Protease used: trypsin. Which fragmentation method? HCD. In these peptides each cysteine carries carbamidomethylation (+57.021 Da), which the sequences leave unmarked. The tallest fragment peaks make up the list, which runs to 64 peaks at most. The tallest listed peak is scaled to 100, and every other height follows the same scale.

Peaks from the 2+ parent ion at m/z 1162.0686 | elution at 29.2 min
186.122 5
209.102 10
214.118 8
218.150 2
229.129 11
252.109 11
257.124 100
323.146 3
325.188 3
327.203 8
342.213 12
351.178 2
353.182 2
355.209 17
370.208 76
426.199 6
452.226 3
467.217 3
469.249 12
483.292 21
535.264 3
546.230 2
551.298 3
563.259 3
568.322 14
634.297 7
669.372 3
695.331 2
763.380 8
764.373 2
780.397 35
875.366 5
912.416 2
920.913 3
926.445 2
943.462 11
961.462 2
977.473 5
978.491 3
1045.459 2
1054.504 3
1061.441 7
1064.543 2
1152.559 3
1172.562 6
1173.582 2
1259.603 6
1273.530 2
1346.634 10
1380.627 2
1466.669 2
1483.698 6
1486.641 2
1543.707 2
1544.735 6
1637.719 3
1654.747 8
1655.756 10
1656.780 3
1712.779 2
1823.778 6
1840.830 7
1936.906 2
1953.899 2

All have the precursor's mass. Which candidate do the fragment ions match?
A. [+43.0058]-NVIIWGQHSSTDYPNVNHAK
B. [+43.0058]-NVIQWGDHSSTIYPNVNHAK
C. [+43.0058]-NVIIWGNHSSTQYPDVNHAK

[+43.0058]-NVIIWGNHSSTQYPDVNHAK, choice C. Compare the matched b and y ions: 14 for A, 9 for B and 20 for C.

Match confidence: very strong, 99%
Annotation: 186.122: int. VN-28 | 209.102: int. HA | 214.118: int. VN | 218.150: y2 | 229.129: a2 | 252.109: int. NH | 257.124: b2 | 323.146: int. NHA | 342.213: a3 | 351.178: int. VNH | 353.182: b3-17 | 355.209: y3 | 370.208: b3 | 426.199: int. PDVN | 452.226: y4-17 | 469.249: y4 | 483.292: b4 | 551.298: y5-17 | 563.259: int. PDVNH | 568.322: y5 | 634.297: int. PDVNHA | 669.372: b5 | 763.380: y7-17 | 780.397: y7 | 912.416: y16-17^2 | 920.913: y16^2 | 926.445: y8-17 | 943.462: y8 | 977.473: y17^2 | 1054.504: y9-17 | 1172.562: y10 | 1259.603: y11 | 1346.634: y12 | 1466.669: y13-17 | 1483.698: y13 | 1543.707: b13 | 1637.719: y15-17 | 1654.747: y15 | 1655.756: y15 isotope | 1840.830: y16 | 1936.906: y17-17 | 1953.899: y17